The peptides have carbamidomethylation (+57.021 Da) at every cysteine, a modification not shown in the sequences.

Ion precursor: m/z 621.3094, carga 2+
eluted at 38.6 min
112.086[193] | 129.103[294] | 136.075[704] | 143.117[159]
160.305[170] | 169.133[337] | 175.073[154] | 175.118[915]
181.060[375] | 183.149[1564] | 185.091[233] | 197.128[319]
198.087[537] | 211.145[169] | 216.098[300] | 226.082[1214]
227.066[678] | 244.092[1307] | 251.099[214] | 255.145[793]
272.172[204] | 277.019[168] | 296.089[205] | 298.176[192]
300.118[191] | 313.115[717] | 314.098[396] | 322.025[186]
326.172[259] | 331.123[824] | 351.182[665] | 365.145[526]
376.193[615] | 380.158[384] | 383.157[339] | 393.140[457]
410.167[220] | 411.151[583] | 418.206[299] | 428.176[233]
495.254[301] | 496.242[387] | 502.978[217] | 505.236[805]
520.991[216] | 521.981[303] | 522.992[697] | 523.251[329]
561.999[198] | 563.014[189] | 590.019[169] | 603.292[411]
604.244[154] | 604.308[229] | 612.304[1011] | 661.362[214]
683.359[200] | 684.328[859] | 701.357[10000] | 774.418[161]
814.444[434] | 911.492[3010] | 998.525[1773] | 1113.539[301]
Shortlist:
1. QDSPIPVESNR (almost certain)
Modifications: none | Calculated monoisotopic mass: 1240.6048 Da | Explained intensity: 75% | Cleavages seen: 8 of 10 | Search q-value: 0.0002 | Measured neutral mass: 1240.604 Da | Order not fixed by the main ion series: Q1-D2, S9-N10
Peak identities: 175.118 = y(1), 376.193 = y(3), 505.236 = y(4), 604.308 = y(5), 701.357 = y(6), 351.182 = y(6)++, 814.444 = y(7), 911.492 = y(8), 998.525 = y(9), 244.092 = b(2), 331.123 = b(3), 428.176 = b(4), 684.328 = y(6)-NH3, 226.082 = b(2)-H2O, 227.066 = b(2)-NH3, 313.115 = b(3)-H2O, 314.098 = b(3)-NH3, 410.167 = b(4)-H2O, 411.151 = b(4)-NH3, 523.251 = b(5)-H2O, 216.098 = a(2), 612.304 = parent-H2O++, 169.133 = internal PV-CO, 183.149 = internal PI-CO, 185.091 = internal SP, 197.128 = internal PV, 211.145 = internal PI, 298.176 = internal SPI, 300.118 = internal DSP, 326.172 = internal PVE, 112.086 = immonium R-NH3

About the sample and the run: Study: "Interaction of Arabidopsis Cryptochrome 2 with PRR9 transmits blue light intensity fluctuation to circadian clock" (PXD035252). Sample species: Arabidopsis thaliana. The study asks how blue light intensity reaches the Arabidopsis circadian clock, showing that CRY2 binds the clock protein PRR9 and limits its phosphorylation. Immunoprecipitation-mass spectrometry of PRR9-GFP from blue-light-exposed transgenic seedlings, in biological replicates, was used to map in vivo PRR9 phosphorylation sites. Experimental condition: genotype: PRR9:PRR9-GFP transgenic; material: seedlings; treatment: blue light 40 µmol m-2 s-1; time: 5 h blue light from ZT0 (ZT5); medium: MS medium with 3% sucrose; extract: GFP-Trap immunoprecipitation of PRR9-GFP, on-bead trypsin digest. Digestion: trypsin. Instrument and fragmentation method: Orbitrap Fusion Lumos, HCD.